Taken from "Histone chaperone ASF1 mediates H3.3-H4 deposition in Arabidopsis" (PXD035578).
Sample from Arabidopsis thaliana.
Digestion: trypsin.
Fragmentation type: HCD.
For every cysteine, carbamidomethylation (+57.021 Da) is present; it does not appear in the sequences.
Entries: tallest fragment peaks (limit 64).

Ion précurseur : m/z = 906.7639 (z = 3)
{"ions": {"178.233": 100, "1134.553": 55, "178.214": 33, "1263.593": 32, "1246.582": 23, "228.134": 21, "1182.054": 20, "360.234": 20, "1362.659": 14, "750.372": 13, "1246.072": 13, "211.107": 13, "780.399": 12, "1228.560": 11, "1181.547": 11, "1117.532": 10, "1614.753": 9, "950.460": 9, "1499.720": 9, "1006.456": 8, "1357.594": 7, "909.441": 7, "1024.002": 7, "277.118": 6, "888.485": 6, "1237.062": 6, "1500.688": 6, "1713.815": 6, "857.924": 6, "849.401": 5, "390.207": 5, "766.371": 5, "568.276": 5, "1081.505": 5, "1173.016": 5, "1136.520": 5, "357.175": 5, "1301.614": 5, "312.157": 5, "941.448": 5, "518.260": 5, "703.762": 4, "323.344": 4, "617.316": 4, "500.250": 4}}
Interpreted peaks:
mz,ion
211.107,b2-NH3
228.134,b2
357.175,b3
360.234,y3
750.372,y13++
780.399,y7
909.441,y8
941.448,y17-H2O++
950.460,y17++
1024.002,y18++
1117.532,y10-NH3
1134.553,y10
1181.547,y21++
1182.054,y21++ iso1
1237.062,y22-H2O++
1246.072,y22++
1246.582,y11-NH3
1263.593,y11
1362.659,y12
1499.720,y13
1614.753,y14
1713.815,y15
Proposed sequence: VQESNNFSVVDHVEPQEAAYDGRK (confidence 99%)
Formula: C116H176N34O42
Cleavages seen: 13 of 23
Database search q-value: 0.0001
Precursor neutral mass: 2717.270 Da